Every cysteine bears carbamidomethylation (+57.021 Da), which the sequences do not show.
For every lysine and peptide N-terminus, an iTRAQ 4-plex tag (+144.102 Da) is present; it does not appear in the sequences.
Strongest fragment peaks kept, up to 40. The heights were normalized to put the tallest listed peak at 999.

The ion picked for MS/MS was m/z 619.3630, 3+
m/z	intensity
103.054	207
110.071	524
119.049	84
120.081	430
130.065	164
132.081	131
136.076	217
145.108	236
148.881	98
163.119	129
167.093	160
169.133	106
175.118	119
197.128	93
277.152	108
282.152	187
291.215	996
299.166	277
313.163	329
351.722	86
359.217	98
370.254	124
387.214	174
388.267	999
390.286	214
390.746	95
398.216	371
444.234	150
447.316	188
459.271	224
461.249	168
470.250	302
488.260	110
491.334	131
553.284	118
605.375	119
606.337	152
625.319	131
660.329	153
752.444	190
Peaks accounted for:
291.22 → y1
390.29 → y2
491.33 → y3
605.38 → y4
752.44 → y5
387.21 → b3
488.26 → b4
625.32 → b5
313.16 → b5²⁺
398.22 → b7²⁺
470.25 → b4-H2O
359.22 → a3
169.13 → int(PV-CO)
197.13 → int(PV)
110.07 → Imm-H
120.08 → Imm-F
145.11 → tag ion
Call: GGQTHLGLPVFNTVK
Certainty: 90%
Modified residues: only the fixed ones
Precursor error: +6.0 ppm
Share of listed intensity explained: 51%
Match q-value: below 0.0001
Protein: Succinate--CoA ligase [ADP/GDP-forming] subunit alpha, mitochondrial (SUCLG1, P53597)
Organism: Homo sapiens
Measured neutral mass: 1855.067 Da

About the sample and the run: Derived from Homo sapiens. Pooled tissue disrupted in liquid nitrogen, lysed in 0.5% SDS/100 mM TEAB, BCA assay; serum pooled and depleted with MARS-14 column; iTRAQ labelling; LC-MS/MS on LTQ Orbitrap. Protease: trypsin. Note that the data were acquired on LTQ Orbitrap with HCD fragmentation.